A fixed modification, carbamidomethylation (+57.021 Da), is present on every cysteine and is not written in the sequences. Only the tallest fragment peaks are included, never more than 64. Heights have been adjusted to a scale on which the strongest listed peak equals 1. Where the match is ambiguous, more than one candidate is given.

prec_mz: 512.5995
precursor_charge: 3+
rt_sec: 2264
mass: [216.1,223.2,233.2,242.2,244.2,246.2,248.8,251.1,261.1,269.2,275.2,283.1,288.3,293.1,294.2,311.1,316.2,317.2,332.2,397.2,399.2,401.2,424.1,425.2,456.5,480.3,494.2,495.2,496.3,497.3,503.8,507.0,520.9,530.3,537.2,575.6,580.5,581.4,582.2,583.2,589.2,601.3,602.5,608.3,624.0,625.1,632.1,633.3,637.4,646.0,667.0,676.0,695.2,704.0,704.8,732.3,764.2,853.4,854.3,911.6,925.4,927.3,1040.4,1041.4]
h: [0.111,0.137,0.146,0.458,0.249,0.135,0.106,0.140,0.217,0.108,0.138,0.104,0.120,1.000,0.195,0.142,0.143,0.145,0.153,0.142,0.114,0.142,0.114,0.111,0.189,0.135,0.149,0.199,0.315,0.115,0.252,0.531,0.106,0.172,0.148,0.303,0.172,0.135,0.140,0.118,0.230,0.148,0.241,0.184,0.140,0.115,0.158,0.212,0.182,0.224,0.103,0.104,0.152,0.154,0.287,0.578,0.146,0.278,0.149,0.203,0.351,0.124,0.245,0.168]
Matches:
1. KGFYEFMHHLVK (0.99)
Modified residues: none
Formula: C74H106N18O16S
Calculated monoisotopic mass: 1534.7755 Da
Residues the ladder does not order: Y4-E5, F6-M7, V11-K12
Labelled peaks: 246.2 (y2), 496.3 (y4), 633.3 (y5), 317.2 (y5(2+)), 456.5 (y7(2+)), 602.5 (y9(2+)), 676.0 (y10(2+)), 704.8 (y11(2+)), 589.2 (b9(2+)), 646.0 (b10(2+)), 248.8 (y4(2+) or b4(2+)), 520.9 (y8(2+) or b8(2+)), 695.2 (b11(2+) or y11-H2O(2+)), 1040.4 (b8 or y8), 497.3 (y4 isotope)

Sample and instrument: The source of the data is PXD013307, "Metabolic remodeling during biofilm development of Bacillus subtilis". The sample under study is from Bacillus subtilis subsp. subtilis NCIB 3610 = ATCC 6051 = DSM 10. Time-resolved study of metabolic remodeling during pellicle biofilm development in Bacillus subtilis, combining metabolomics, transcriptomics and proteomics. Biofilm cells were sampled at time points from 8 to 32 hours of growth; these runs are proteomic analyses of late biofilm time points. The sample: strain: NCIB 3610; material: pellicle biofilm cells; time: 32 h. Digest: trypsin. MS2 fragmentation method: HCD. The fragment scans are low resolution (about ±0.5 m/z).